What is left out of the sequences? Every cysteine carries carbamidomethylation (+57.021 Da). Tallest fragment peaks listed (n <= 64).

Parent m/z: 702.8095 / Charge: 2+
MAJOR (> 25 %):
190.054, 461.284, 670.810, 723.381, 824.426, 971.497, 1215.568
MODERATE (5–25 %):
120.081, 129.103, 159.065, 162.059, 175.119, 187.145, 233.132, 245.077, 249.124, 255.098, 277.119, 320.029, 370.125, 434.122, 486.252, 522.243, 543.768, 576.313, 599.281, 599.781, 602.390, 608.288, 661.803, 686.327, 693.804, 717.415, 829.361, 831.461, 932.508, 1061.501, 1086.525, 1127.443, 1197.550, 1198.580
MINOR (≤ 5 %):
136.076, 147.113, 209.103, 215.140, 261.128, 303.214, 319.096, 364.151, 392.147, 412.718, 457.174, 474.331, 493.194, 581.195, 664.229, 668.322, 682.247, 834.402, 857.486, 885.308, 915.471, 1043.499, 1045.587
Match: [+42.0106]-M[+15.9949]EDFTFDGTKR [99%]
Modified residues: acetylation on the N-terminus and oxidation on M1
Calculated monoisotopic mass: 1403.6027 Da
Share of listed intensity explained: 76%
Protein: Sulfotransferase 1C4 (SULT1C4, O75897)
Protein positions: 6-16
Interpreted peaks: y1 175.119, y2 303.214, y4 461.284, y5 576.313, y6 723.381, y7 824.426, y7 2+ 412.718, y8 971.497, y8 2+ 486.252, y9 1086.525, y9 2+ 543.768, y10 1215.568, y10 2+ 608.288, b1 190.054, b2 319.096, b3 434.122, b4 581.195, b5 682.247, y10-H2O 1197.550, y10-H2O 2+ 599.281, b2-CH4SO 255.098, b3-CH4SO 370.125, b5-H2O 664.229, a1 162.059, parent-CH4SO 2+ 670.810, parent-H2O 2+ 693.804, int(ED) 245.077, int(FT) 249.124, int(DFT) 364.151, int(EDF) 392.147, int(EDFT) 493.194, Imm-F 120.081, y10-H2O 2+ isotope 599.781

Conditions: The sample material stems from Homo sapiens. Frag. method: HCD.